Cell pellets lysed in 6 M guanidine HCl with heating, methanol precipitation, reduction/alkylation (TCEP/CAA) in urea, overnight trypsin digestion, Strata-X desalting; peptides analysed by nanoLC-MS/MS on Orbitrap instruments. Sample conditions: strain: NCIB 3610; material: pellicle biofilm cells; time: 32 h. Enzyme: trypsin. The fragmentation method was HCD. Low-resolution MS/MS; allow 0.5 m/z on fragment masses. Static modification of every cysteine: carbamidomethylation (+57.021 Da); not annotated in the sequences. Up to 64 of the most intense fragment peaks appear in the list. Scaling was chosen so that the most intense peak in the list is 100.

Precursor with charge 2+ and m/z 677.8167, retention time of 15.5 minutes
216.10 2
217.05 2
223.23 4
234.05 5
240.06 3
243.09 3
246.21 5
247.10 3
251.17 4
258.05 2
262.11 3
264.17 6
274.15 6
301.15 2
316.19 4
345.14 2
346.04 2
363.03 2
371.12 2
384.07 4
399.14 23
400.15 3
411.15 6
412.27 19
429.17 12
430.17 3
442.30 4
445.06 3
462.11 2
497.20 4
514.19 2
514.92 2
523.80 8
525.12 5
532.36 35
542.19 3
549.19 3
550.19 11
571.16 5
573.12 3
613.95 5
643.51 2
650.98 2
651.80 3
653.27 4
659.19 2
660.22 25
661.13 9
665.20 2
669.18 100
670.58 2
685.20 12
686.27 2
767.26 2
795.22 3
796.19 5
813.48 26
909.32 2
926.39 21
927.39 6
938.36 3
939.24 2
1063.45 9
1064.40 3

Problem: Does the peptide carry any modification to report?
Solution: No modifications to list.

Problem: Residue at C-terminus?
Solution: R, arginine.

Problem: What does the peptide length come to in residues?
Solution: Peptide length = 11 residues.

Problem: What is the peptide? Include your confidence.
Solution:
* QYHLQNGDHSR [99%]

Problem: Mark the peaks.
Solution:
ion	m/z
y2	262.11
a2	264.17
b2-H2O	274.15
y3	399.14
y3 isotope	400.15
b3-H2O	411.15
b3-NH3 or b7-H2O++	412.27
b3	429.17
b3 isotope	430.17
y4-NH3	497.20
b4-NH3	525.12
y9++	532.36
b4	542.19
y5	571.16
b5-NH3	653.27
p-H2O++	669.18
y6	685.20
y6 isotope	686.27
b6-NH3	767.26
y7-H2O	795.22
y8	926.39
y8 isotope	927.39
b8-H2O	938.36
y9	1063.45
y9 isotope	1064.40

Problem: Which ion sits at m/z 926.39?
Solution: Ion y8 is the peak at m/z 926.39: the last 8 residues (LQNGDHSR), charge 1+.